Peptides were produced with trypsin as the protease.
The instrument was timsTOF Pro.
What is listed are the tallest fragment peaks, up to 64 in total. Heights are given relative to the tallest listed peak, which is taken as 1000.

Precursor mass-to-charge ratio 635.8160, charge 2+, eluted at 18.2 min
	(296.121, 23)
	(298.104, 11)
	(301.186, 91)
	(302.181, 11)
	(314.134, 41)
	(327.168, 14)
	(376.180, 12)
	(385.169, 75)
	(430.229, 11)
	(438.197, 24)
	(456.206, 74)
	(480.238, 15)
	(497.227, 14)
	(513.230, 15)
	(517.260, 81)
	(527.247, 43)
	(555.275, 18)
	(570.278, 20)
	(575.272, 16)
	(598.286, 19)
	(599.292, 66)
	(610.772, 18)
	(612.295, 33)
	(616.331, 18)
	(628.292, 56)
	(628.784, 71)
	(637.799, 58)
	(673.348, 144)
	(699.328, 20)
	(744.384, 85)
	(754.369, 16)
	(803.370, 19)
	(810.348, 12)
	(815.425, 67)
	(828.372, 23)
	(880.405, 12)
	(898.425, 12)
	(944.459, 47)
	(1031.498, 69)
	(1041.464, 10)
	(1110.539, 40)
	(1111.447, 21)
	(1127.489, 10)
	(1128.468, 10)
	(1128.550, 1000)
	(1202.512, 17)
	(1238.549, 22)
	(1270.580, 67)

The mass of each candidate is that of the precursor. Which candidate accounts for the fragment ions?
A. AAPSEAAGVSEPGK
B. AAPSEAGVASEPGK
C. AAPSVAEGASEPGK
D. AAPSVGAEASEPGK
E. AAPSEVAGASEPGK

It is A, AAPSEAAGVSEPGK.

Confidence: 99%
Peak identities:
- 301.186: y3
- 430.229: y4
- 517.260: y5
- 616.331: y6
- 673.348: y7
- 744.384: y8
- 815.425: y9
- 944.459: y10
- 1031.498: y11
- 1128.550: y12
- 327.168: b4
- 456.206: b5
- 527.247: b6
- 598.286: b7
- 754.369: b9
- 599.292: y6-17
- 1110.539: y12-18
- 438.197: b5-18
- 296.121: int PSE-18
- 314.134: int PSE
- 385.169: int APSE
- 513.230: int PSEAAG